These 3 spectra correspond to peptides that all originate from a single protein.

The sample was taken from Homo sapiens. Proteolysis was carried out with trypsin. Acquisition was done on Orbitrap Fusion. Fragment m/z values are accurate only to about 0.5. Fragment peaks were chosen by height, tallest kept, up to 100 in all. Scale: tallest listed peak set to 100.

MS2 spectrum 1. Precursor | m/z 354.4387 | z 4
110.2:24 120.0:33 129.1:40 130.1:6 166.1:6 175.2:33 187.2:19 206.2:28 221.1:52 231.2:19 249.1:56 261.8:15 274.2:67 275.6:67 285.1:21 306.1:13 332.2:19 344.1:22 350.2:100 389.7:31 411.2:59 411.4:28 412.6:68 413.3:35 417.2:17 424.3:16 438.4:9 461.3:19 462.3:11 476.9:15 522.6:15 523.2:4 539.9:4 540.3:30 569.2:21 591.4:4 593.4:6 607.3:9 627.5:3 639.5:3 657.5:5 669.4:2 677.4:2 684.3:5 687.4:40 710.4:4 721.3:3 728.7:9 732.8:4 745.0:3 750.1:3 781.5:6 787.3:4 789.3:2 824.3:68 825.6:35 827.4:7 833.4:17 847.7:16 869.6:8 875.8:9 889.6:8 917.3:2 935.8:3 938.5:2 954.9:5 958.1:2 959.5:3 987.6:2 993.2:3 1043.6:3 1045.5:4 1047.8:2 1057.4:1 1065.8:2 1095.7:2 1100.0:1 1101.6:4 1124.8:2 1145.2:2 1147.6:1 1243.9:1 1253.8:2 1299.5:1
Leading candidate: [-17.0265]-QHTLKHFEHVR
Conf.: 99%
Ions assigned: immonium H 110.2, immonium F 120.0, y1 175.2, y3 2+ 206.2, a2 221.1, b2-H2O 231.2, b2 249.1, y2 274.2, y6 3+ 275.6, b3-H2O 332.2, y5 2+ 344.1, b3 350.2, y9 3+ 389.7, y3 411.2, y6 2+ 412.6, b7 2+ 438.4, y7 2+ 476.9, y4-NH3 523.2, y4 540.3, b5 591.4, y5-H2O 669.4, y5 687.4, b6-H2O 710.4

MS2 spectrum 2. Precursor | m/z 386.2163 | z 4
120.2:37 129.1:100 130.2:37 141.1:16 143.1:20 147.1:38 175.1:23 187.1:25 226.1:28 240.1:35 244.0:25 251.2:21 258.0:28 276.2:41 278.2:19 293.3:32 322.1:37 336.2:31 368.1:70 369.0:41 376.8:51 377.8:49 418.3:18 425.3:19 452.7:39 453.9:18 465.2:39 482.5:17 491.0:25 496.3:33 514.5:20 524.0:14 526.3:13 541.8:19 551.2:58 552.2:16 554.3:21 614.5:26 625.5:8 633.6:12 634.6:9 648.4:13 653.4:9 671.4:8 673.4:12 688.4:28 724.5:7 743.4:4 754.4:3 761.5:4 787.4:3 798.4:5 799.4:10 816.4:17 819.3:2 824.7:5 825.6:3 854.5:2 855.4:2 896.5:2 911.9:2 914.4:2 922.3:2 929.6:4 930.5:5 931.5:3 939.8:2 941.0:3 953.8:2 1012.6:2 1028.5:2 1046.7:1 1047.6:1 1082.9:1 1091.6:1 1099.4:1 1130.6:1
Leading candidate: ADKKAVIQHFQEK
Conf.: 99%
Ions assigned: immonium F 120.2, y1-H2O 129.1, y1 147.1, b2 187.1, y2 276.2, b4-H2O 425.3, y11 3+ 452.7, y7 2+ 465.2, y12 3+ 491.0, b9 2+ or b5-H2O 496.3, y9-NH3 2+ or y9-H2O 2+ 541.8, y4 551.2, y4 iso1 552.2, y10 2+ 614.5, y5-NH3 671.4, y5 688.4, y6-H2O 798.4, y6-NH3 799.4, y6 816.4, b8 854.5, y7 929.6, y8 1028.5

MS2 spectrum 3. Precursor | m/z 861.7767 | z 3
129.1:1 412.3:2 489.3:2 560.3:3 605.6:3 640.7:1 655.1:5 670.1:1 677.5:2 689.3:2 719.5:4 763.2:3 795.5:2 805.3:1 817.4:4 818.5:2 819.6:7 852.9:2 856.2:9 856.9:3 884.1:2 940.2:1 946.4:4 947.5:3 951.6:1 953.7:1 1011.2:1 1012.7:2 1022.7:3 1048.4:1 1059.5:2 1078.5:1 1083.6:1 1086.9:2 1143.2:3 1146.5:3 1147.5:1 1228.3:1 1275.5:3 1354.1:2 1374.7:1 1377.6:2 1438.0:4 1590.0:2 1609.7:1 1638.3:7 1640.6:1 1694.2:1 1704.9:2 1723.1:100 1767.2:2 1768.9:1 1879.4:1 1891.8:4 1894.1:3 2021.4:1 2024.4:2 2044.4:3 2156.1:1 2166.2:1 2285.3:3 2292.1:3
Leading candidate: KAVIQHFQEKVESLEQEAANER
Conf.: 99%
Ions assigned: y5 560.3, b10 2+ 605.6, b11 2+ 655.1, b6 677.5, y6 689.3, b12 2+ 719.5, b13 2+ 763.2, y7 817.4, y7 iso1 818.5, b14 2+ 819.6, parent-H2O 3+ 856.2, b15 2+ 884.1, y8 946.4, y8 iso1 947.5, b17 2+ 1012.7, y17 2+ 1022.7, y9 1059.5, y19 2+ 1143.2, y10 1146.5, y10 iso1 1147.5, y11 1275.5, y12 1374.7, b12 1438.0, b14 1638.3, b15 1767.2, b17 2024.4, b19 2166.2, y19 2285.3

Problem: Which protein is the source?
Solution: Amyloid-beta precursor protein (APP, P05067).

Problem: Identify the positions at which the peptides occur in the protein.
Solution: ADKKAVIQHFQEK (426-438), KAVIQHFQEKVESLEQEAANER (429-450), QHTLKHFEHVR (506-516).

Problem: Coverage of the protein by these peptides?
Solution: 5%, that is 36 of 770 residues.